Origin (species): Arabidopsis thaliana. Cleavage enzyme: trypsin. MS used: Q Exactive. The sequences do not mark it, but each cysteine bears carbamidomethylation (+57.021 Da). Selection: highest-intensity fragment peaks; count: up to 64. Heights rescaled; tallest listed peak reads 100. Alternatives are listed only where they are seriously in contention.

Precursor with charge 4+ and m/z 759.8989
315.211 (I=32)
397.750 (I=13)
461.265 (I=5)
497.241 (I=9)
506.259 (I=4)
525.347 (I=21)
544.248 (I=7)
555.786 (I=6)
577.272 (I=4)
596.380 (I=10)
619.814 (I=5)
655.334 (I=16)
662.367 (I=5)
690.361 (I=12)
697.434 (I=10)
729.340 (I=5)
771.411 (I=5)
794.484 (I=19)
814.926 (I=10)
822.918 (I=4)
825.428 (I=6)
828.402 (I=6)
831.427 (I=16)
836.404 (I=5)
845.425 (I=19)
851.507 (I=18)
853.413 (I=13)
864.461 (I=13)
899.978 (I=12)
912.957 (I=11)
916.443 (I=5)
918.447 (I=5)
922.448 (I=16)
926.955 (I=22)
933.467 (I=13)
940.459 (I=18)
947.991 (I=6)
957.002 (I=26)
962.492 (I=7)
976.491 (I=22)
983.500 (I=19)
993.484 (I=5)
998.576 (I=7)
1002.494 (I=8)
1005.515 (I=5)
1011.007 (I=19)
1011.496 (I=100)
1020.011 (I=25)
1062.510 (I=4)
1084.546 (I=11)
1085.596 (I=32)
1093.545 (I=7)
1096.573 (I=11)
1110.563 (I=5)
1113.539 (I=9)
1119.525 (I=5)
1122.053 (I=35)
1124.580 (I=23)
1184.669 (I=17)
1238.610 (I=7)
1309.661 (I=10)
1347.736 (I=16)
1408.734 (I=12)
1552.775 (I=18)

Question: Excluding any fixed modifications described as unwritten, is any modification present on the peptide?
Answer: No, nothing to report.

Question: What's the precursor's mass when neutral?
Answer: 3035.566 Da [(m/z − 1.00728) × 4].

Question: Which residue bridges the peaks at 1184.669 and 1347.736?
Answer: Taking the difference yields 163.067, in agreement with tyrosine (Y), residue mass 163.063.

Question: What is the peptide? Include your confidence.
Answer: ASFRDIYSALNAVSGHYVSFGPTAPIPAK [0.99]

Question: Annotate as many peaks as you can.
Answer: y8^2 at 397.750, b9-H2O^2 at 497.241, b9^2 at 506.259, y5 at 525.347, b5 at 577.272, y6 at 596.380, b11^2 at 619.814, b12^2 at 655.334, a6 at 662.367, b6 at 690.361, y7 at 697.434, y15^2 at 771.411, y8 at 794.484, y16^2 at 814.926, a7 at 825.428, b7-NH3 at 836.404, b16^2 at 845.425, y9 at 851.507, b7 at 853.413, y17^2 at 864.461, y18^2 at 899.978, b17-NH3^2 at 918.447, b8-H2O at 922.448, b17^2 at 926.955, b8 at 940.459, y19-H2O^2 at 947.991, y19^2 at 957.002, b18^2 at 976.491, a9 at 983.500, b9-H2O at 993.484, y10 at 998.576, b19-H2O^2 at 1011.007, b9 at 1011.496, b19^2 at 1020.011, b20-H2O^2 at 1084.546, y11 at 1085.596, b20^2 at 1093.545, b21-NH3^2 at 1113.539, b21^2 at 1122.053, b10 at 1124.580, y12 at 1184.669, b11 at 1238.610, b12 at 1309.661, y13 at 1347.736, b13 at 1408.734, b15 at 1552.775

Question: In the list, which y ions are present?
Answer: y5, y6, y7, y8, y9, y10, y11, y12, y13, y15, y16, y17, y18 and y19.

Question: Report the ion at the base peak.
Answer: The m/z 1011.496 peak is b9, meaning the first 9 residues (ASFRDIYSA), charge 1+.